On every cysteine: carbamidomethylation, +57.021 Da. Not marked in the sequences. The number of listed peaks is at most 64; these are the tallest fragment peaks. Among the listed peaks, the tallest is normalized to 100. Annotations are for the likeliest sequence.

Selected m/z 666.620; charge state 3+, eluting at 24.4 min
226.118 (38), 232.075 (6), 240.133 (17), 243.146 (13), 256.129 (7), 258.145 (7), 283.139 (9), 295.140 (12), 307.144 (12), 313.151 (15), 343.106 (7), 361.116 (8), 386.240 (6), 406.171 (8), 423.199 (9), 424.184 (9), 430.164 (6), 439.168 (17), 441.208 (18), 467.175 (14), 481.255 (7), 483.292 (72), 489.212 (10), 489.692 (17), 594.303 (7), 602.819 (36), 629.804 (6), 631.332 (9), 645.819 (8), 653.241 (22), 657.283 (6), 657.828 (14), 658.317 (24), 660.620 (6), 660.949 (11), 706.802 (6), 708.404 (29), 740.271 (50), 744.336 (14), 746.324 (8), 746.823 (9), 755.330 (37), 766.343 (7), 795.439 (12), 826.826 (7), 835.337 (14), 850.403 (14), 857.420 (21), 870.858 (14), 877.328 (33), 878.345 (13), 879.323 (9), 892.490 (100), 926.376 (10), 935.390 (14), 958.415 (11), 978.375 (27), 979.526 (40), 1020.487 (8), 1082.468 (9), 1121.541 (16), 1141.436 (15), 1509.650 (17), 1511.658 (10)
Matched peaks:
740.271 y6
755.330 y13++
877.328 y7
978.375 y8
653.241 y5
857.420 b8
240.133 b2-H2O
489.692 y8++
1509.650 y13
439.168 y7++
1121.541 b10
1141.436 y9
467.175 y3
870.858 y15++
744.336 b7
935.390 y16++
835.337 y14++
307.144 y2
660.949 parent-NH3+++
489.212 b4
926.376 b16++
746.823 y13-NH3++
361.116 EAC internal
746.324 y13-H2O++
1020.487 b9
343.106 EAC-H2O internal
256.129 PTG internal
258.145 b2
766.343 b14++
826.826 y14-NH3++
660.620 parent-H2O+++
706.802 y12++
629.804 b11++
232.075 AC internal
430.164 y7-H2O++
Putative peptide: KEACPTGLYTHSGECCK, probability 99%
Modified residues: only the fixed ones | Theoretical neutral mass: 1996.8441 Da | Matched intensity: 47% | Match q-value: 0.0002 | Taxon: Homo sapiens | Specificity: one end was not made by the enzyme

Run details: Species of origin: Homo sapiens. The sample: material: retinal pigment epithelium, organelle-enriched fraction; clinical group: no AMD (Minnesota Grading System stage 1). The protease used was trypsin. Recorded on Orbitrap Fusion Lumos.